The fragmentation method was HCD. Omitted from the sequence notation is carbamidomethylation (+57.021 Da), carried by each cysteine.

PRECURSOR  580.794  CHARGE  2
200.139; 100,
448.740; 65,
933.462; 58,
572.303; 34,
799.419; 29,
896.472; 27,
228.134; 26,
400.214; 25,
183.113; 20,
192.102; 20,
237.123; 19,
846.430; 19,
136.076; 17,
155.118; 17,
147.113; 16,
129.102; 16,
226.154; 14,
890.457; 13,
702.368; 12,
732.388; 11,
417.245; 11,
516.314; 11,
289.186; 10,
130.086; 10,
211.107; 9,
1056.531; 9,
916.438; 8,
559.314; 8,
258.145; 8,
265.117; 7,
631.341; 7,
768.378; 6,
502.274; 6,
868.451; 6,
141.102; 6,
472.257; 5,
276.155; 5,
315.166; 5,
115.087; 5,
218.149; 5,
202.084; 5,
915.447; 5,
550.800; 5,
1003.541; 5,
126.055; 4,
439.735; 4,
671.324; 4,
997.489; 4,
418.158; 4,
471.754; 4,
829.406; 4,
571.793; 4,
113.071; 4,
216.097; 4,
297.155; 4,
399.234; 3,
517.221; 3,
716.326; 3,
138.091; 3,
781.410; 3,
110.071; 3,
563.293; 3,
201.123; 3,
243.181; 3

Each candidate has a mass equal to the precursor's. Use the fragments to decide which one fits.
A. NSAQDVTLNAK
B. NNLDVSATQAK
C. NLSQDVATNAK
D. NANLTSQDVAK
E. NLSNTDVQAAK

Chosen: E (NLSNTDVQAAK). How many b and y ions does each candidate match? 5 for A, 2 for B, 7 for C, 2 for D and 11 for E.

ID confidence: 90%
Peak annotations:
| m/z | ion |
|---|---|
| 129.102 | y1-H2O |
| 130.086 | y1-NH3 |
| 147.113 | y1 |
| 200.139 | a2 |
| 201.123 | y2-NH3 |
| 202.084 | internal SN |
| 211.107 | b2-NH3 |
| 216.097 | internal NT |
| 218.149 | y2 |
| 228.134 | b2 |
| 289.186 | y3 |
| 297.155 | b3-H2O |
| 315.166 | b3 |
| 399.234 | y4-H2O |
| 400.214 | y4-NH3 |
| 417.245 | y4 |
| 418.158 | internal SNTD |
| 516.314 | y5 |
| 571.793 | precursor-H2O 2+ |
| 631.341 | y6 |
| 732.388 | y7 |
| 829.406 | y8-NH3 |
| 846.430 | y8 |
| 915.447 | y9-H2O |
| 916.438 | y9-NH3 |
| 933.462 | y9 |